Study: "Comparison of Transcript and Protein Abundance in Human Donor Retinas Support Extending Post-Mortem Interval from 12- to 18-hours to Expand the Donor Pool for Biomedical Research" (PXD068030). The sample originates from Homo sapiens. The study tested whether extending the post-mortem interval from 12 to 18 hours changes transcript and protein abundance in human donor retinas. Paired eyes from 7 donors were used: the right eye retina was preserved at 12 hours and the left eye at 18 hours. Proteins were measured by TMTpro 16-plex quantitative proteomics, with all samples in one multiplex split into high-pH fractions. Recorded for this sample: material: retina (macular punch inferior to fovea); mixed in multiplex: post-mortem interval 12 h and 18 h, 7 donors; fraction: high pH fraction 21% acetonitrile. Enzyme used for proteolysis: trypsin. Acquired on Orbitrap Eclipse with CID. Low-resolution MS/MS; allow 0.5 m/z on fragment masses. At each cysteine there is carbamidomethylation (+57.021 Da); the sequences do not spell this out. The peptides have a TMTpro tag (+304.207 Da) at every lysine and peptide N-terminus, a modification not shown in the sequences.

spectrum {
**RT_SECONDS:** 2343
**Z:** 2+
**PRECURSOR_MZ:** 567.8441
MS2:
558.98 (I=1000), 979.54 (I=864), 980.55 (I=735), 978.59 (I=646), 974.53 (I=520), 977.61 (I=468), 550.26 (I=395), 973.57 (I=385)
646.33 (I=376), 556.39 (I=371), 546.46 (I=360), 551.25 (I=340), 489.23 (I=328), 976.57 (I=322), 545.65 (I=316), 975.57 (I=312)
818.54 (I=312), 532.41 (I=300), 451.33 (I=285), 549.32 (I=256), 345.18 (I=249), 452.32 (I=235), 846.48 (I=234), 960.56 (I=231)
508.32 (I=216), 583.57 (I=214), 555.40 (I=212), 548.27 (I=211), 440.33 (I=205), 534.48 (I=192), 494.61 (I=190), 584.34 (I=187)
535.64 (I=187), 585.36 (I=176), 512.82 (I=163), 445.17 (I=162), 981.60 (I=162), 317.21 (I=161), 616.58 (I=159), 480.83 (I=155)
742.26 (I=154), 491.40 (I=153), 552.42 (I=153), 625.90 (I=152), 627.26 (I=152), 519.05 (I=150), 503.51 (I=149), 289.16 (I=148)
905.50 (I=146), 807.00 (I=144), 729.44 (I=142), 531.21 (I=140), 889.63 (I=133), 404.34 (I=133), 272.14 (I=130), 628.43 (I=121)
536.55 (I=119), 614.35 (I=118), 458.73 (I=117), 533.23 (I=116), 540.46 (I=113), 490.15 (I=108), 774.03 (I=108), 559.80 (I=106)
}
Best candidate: TLGIEAAR
Probability: 85%
Alternatives: none
Mods: only the fixed ones; Formula: C43[13C]7H88N12[15N]2O15; Error: +0.6 ppm; Intensity explained: 15%; Cleavages seen: 4 of 7; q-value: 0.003; Protein: DNA-directed RNA polymerase III subunit RPC1 (POLR3A, O14802); Protein positions: 1257-1264; Measured neutral mass: 1133.674 Da; Order taken from the database: L2-E5
Peak annotations: 317.21 -> y3+ | 729.44 -> y7+ | 818.54 -> b5+ | 889.63 -> b6+ | 960.56 -> b7+ | 491.40 -> a2+ | 548.27 -> a3+ | 558.98 -> precursor-H2O++